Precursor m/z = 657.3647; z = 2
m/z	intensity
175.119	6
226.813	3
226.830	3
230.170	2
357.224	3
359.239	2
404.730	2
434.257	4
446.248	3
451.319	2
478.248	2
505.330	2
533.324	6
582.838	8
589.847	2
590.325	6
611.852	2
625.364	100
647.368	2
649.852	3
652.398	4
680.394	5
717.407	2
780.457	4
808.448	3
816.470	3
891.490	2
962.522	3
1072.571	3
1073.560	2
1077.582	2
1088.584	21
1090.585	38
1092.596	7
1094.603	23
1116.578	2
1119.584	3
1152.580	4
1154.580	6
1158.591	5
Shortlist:
1. [TMTpro]-EVFQM[Oxidation]ALR	0.90
Modified residues: a TMTpro tag on the N-terminus and oxidation on M5
Formula: C52[13C]7H97N13[15N]2O16S
Calculated mass: 1312.7134 Da
Error: +1.1 ppm
Intensity explained: 48%
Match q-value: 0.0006
Neutral mass: 1312.715 Da
Order not fixed by the main ion series: A6-L7
Fragment annotation: 625.364 prec-CH4SO^2, 175.119 y1, 533.324 b2, 680.394 b3, 652.398 a3, 434.257 b1, 780.457 a4, 808.448 b4, 816.470 y7-CH4SO, 962.522 b6-CH4SO, 717.407 y6-CH4SO, 505.330 a2, 359.239 y3, 891.490 b5-CH4SO

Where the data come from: Peptides were generated by digestion with trypsin. The spectra were recorded on Orbitrap Fusion Lumos.